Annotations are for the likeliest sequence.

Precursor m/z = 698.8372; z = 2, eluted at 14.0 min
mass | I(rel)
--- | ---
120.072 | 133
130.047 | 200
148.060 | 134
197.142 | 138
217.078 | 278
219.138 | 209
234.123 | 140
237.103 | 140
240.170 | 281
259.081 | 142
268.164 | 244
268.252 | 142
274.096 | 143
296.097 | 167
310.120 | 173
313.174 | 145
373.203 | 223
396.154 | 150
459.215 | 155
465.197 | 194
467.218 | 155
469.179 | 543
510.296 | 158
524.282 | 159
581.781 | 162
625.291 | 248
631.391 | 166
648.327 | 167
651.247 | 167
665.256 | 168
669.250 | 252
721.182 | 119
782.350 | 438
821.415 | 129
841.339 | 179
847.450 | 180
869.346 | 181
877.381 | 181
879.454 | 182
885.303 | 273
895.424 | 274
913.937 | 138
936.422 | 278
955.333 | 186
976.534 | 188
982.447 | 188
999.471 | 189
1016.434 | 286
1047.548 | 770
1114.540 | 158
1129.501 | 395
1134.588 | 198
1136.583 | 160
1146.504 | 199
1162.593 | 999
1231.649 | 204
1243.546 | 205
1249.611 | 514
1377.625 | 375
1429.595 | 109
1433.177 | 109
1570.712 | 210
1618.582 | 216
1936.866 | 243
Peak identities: {"1162.593": "b11", "1047.548": "b10", "1249.611": "b12", "1129.501": "y10", "1016.434": "y9", "240.170": "a3", "217.078": "y2-H2O", "885.303": "y8-H2O", "625.291": "b12++", "268.164": "b3", "130.047": "y1-H2O", "1134.588": "a11", "976.534": "b9", "847.450": "b8", "631.391": "b6", "581.781": "b11++", "524.282": "b10++", "467.218": "int IHTD", "148.060": "y1"}
Potential peptides:
1. GPIIIHTDEADSE: very high
Theoretical neutral mass: 1395.6518 Da
Mass error: +5.8 ppm
Bonds covered: 8 of 12
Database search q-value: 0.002
Protein's organism: Homo sapiens

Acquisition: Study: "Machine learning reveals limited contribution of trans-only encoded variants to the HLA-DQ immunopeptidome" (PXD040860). In terms of species, the sample is from Homo sapiens. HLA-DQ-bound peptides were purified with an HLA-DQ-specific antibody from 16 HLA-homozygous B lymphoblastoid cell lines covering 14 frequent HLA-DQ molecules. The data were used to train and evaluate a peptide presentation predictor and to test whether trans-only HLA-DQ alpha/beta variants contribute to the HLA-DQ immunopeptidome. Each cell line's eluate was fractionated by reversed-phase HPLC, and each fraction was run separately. The experiment did not involve protease digestion of the sample. MS instrument: TripleTOF 5600.